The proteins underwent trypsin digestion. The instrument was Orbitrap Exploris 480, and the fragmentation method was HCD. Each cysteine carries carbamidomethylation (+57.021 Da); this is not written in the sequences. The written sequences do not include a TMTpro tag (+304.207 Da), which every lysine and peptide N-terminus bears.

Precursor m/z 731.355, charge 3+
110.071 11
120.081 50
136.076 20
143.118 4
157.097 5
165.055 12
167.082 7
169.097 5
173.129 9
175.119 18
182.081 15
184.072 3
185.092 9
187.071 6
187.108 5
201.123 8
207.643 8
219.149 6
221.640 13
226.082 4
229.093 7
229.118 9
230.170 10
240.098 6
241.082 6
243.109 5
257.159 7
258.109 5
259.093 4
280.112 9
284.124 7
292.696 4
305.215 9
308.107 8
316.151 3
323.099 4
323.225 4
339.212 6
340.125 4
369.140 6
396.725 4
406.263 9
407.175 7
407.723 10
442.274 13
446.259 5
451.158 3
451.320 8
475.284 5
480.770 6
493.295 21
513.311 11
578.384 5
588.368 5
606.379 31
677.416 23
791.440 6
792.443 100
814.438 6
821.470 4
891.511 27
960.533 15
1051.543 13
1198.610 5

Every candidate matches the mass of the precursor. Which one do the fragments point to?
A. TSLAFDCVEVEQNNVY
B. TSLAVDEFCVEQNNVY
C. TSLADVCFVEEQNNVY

(C)
In terms of matched b and y ions, the counts are 6 for A, 6 for B and 9 for C.

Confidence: 0.99
Peak labels: 120.081 immonium F; 136.076 immonium Y; 173.129 internal-SL-CO; 182.081 y1; 187.071 internal-AD; 201.123 internal-SL; 229.093 internal-NN; 229.118 internal-VE; 240.098 internal-EQ-H2O; 241.082 internal-EE-H2O; 243.109 internal-QN; 258.109 internal-EQ; 259.093 internal-EE; 280.112 internal-CF-CO; 305.215 whole tag; 308.107 internal-CF; 406.263 b1; 407.175 internal-VCF; 475.284 b2-H2O; 493.295 b2; 578.384 a3; 588.368 b3-H2O; 606.379 b3; 677.416 b4; 792.443 b5; 891.511 b6; 1051.543 b7; 1198.610 b8